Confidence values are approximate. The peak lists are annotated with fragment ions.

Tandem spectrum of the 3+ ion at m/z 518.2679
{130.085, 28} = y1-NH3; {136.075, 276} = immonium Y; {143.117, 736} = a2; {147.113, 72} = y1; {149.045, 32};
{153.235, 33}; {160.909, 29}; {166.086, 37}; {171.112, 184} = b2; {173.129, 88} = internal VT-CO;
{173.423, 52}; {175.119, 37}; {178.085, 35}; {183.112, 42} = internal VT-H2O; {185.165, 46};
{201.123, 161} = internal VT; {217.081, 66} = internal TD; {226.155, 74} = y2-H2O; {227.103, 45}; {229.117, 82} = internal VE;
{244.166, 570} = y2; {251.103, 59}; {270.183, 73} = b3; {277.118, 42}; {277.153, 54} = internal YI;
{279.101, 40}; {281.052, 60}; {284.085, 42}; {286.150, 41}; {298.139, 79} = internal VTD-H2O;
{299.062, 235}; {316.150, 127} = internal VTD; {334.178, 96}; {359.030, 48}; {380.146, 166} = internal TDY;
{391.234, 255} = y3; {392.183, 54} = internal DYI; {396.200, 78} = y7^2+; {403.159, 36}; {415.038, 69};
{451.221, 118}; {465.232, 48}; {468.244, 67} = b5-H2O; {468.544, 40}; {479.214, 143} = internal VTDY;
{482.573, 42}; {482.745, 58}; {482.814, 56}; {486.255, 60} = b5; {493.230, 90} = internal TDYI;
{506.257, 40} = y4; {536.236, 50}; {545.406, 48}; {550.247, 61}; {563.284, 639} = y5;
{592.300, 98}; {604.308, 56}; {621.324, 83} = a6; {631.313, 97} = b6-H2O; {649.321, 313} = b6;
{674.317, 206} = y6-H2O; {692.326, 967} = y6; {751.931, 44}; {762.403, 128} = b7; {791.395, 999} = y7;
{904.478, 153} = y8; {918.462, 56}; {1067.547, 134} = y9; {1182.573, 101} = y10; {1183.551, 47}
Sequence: GIVTDYIVEGDFPK
Confidence: very high, 99%
PTMs: none
Theoretical neutral mass: 1551.7821 Da
Mass error: -0.1 ppm
Cleavages seen: 12 of 13
Precursor neutral mass: 1551.782 Da
Order not shown by the fragments: G1-I2

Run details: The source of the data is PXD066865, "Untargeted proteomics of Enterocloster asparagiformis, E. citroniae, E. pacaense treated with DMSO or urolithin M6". Sample details: material: cell lysate; treatment: vehicle (DMSO); time: 4 h. The sample was digested using trypsin. Which instrument? Orbitrap Fusion.